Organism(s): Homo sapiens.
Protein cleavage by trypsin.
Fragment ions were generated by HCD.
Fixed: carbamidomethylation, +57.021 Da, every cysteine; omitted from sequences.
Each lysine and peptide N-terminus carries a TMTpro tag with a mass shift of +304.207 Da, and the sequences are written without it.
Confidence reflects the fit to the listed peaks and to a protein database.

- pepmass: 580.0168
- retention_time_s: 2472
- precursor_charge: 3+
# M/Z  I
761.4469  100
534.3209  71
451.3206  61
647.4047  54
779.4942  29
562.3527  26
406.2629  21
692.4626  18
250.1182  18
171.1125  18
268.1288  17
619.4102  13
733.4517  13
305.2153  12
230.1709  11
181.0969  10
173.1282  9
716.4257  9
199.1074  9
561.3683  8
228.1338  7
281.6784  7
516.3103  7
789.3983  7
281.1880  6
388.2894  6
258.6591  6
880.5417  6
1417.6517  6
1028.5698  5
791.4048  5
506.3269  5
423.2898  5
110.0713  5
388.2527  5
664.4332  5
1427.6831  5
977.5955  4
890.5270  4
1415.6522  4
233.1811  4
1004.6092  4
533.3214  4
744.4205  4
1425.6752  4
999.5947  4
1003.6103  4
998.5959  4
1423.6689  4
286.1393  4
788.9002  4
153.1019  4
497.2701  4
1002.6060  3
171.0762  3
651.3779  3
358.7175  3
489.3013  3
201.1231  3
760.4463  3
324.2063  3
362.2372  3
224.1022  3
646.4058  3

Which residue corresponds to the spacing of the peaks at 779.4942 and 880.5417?
It works out to 101.0475, which fits threonine (T) (residue mass 101.0477).

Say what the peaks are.
171.1125 (internal PT-CO), 173.1282 (internal SL-CO), 181.0969 (internal PT-H2O), 199.1074 (internal PT), 201.1231 (internal SL), 228.1338 (internal LN), 268.1288 (internal PTS-H2O), 281.6784 (y2-NH3++), 286.1393 (internal PTS), 305.2153 (whole tag), 406.2629 (b1), 451.3206 (y1), 489.3013 (y6++), 506.3269 (a2), 516.3103 (b2-H2O), 534.3209 (b2), 561.3683 (y2-H2O), 562.3527 (y2-NH3), 619.4102 (a3), 647.4047 (b3), 692.4626 (y3), 733.4517 (a4), 744.4205 (b4-NH3), 761.4469 (b4), 779.4942 (y4), 880.5417 (y5), 977.5955 (y6), 1028.5698 (b7-H2O)

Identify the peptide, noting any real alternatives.
* TQLNPTSLQK (near certain)

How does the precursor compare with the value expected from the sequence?
Calc. m/z 580.0167, error +0.2 ppm.

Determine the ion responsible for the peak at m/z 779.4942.
You are looking at y4 at m/z 779.4942, which corresponds to the last 4 residues (SLQK), charge 1+.

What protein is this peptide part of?
Serine/threonine-protein kinase MARK1 (MARK1, Q9P0L2), residues 94 to 103 (not unique: other genes encoding it, 1).

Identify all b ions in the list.
b1, b2, b3 and b4.